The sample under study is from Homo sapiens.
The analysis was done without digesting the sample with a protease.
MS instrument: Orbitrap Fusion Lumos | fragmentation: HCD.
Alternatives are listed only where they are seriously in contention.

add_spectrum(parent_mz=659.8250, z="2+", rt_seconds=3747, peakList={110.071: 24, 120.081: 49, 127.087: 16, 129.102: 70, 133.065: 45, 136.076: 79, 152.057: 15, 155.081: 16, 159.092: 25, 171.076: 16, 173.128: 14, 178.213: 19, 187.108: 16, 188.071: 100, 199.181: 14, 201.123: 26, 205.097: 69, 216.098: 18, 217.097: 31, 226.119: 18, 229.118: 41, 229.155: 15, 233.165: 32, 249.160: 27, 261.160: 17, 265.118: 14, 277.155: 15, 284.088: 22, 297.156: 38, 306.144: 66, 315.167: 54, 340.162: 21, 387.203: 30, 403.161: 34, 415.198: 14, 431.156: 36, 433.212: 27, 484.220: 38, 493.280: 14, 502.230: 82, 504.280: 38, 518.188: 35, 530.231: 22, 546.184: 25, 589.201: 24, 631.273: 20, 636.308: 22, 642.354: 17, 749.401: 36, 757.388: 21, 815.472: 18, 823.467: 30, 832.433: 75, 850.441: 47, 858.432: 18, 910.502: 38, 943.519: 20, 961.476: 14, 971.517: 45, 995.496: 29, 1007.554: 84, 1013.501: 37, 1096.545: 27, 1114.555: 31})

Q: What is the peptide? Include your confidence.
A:
* TTHPAQLTYTW [99%]

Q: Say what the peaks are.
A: 110.071 -> imm. H, 136.076 -> imm. Y, 159.092 -> imm. W, 205.097 -> y1+, 297.156 -> internal PAQ, 306.144 -> y2+, 340.162 -> b3+, 636.308 -> b6+, 749.401 -> b7+, 832.433 -> b8-H2O+, 850.441 -> b8+, 961.476 -> y8-H2O+, 995.496 -> b9-H2O+, 1013.501 -> b9+, 1096.545 -> b10-H2O+, 1114.555 -> b10+